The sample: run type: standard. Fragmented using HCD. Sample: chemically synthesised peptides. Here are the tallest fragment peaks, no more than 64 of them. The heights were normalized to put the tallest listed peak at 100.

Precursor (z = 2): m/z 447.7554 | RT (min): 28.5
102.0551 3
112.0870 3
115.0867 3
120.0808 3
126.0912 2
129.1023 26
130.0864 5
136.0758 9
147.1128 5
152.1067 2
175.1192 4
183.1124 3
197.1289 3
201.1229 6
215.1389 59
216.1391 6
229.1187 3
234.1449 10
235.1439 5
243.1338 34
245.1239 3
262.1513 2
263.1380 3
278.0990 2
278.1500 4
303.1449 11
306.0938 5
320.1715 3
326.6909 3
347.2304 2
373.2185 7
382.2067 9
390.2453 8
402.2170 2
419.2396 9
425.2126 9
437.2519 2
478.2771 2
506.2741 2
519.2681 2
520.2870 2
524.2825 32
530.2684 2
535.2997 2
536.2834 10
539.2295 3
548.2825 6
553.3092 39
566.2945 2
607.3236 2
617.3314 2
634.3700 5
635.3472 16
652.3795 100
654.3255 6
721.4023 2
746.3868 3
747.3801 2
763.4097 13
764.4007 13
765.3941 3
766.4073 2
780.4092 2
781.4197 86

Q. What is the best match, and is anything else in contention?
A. IEVYRSK
Reliability: 99%

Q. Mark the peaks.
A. 147.1128 is y1 +K, 234.1449 is y2 +S, 390.2453 is y3 +R, 553.3092 is y4 +Y, 652.3795 is y5 +V, 326.6909 is y5 2+, 781.4197 is y6 +E, 243.1338 is b2 +IE, 129.1023 is y1-H2O, 130.0864 is y1-NH3, 373.2185 is y3-NH3, 535.2997 is y4-H2O, 536.2834 is y4-NH3, 634.3700 is y5-H2O, 635.3472 is y5-NH3, 763.4097 is y6-H2O, 764.4007 is y6-NH3, 382.2067 is y6-H2O 2+, 215.1389 is a2, 201.1229 is internal-EV-CO, 229.1187 is internal-EV, 235.1439 is internal-VY-CO, 263.1380 is internal-VY, 320.1715 is internal-YR, 419.2396 is internal-VYR, 506.2741 is internal-VYRS, 548.2825 is internal-EVYR, 102.0551 is immonium E, 112.0870 is immonium R-NH3, 136.0758 is immonium Y

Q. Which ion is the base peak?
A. The peak at m/z 652.3795 is the ion y5, which here means the last 5 residues (VYRSK), charge 1+.

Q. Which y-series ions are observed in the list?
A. y1, y2, y3, y4, y5 and y6.

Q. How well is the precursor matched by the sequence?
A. The expected m/z is 447.7558, making the error -0.9 ppm.